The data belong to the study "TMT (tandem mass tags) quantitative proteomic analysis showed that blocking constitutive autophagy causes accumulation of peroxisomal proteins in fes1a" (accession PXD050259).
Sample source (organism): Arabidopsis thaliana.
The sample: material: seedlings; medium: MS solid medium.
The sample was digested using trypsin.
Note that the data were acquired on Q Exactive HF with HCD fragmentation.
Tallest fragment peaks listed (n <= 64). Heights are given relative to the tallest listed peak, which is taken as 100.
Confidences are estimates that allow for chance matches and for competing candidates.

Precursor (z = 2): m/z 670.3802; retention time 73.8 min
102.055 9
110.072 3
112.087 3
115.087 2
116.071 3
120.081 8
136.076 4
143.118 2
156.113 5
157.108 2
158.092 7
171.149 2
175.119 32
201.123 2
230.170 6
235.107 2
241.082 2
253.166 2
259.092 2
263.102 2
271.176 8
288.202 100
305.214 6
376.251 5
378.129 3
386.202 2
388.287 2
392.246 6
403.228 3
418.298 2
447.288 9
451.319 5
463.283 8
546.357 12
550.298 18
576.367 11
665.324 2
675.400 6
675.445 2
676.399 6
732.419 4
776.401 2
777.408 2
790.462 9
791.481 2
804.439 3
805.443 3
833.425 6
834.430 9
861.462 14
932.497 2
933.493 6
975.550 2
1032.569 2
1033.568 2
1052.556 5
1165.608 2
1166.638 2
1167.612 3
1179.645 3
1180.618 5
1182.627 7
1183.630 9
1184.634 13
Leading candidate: [TMTpro]-SALVDFDLR (99%)
Monoisotopic mass: 1338.7468 Da
Precursor error: -0.7 ppm
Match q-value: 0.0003
Peak labels:
* 112.087 = imm R-NH3
* 120.081 = imm F
* 157.108 = y1-H2O
* 158.092 = y1-NH3
* 175.119 = y1
* 235.107 = internal-DF-CO
* 263.102 = internal-DF
* 271.176 = y2-NH3
* 288.202 = y2
* 305.214 = intact tag
* 378.129 = internal-DFD
* 386.202 = y3-NH3
* 392.246 = b1
* 403.228 = y3
* 463.283 = b2
* 550.298 = y4
* 576.367 = b3
* 665.324 = y5
* 790.462 = b5
* 1052.556 = b7